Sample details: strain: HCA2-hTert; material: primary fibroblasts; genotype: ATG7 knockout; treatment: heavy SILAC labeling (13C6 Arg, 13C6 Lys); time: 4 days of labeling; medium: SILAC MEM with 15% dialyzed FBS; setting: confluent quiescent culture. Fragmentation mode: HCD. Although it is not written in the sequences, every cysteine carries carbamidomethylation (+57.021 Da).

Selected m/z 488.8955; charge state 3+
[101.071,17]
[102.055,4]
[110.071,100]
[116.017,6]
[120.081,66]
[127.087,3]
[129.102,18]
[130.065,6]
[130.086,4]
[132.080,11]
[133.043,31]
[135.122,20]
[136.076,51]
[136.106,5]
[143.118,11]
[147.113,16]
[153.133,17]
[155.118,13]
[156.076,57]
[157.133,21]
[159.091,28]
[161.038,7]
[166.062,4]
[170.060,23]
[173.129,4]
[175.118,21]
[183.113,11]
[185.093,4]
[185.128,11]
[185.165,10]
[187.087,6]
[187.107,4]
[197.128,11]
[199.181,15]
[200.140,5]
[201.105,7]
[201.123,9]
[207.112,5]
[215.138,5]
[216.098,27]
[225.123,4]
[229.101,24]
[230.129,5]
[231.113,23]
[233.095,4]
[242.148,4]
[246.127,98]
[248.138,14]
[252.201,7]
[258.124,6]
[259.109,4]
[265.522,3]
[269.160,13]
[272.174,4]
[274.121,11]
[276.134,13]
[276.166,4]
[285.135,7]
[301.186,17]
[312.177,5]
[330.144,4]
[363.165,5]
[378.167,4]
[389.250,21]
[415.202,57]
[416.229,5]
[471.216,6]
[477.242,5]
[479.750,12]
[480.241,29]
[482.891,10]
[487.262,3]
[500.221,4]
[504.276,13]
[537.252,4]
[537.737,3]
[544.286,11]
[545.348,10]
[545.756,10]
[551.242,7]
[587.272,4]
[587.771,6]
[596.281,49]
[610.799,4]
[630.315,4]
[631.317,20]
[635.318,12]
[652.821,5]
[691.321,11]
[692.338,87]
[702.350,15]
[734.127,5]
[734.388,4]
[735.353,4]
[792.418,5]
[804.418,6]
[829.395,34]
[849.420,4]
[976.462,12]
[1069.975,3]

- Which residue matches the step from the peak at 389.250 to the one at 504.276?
  The peaks are 115.026 apart, matching aspartate (D) with residue mass 115.027.

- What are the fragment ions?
  110.071 (imm(H)) | 246.127 (a2+) | 692.338 (y6+) | 120.081 (imm(F)) | 415.202 (y7++) | 596.281 (y10++) | 829.395 (y7+) | 133.043 (a1+) | 216.098 (internal TN) | 389.250 (y3+) | 175.118 (y1+) | 504.276 (y4+) | 976.462 (y8+) | 635.318 (y5+) | 274.121 (b2+) | 197.128 (internal LT-H2O) | 482.891 (p-H2O+++) | 545.756 (y9++) | 285.135 (internal FH) | 587.771 (y10-NH3++) | 363.165 (internal TNF) | 652.821 (y11++) | 215.138 (internal LT) | 276.166 (y2+) | 500.221 (internal TNFH) | 587.272 (y10-H2O++) | 378.167 (b6-H2O++)

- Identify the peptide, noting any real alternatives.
  CLTNFHGMDLTR
ID confidence: 99%

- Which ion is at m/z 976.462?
  What appears at m/z 976.462 is y8+, namely the last 8 residues (FHGMDLTR), charge 1+.

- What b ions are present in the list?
  b2.

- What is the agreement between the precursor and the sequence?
  Since the calculated m/z is 488.8956, the error works out to -0.2 ppm.

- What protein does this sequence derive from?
  Small ribosomal subunit protein eS1 (RPS3A, P61247), residues 96 to 107.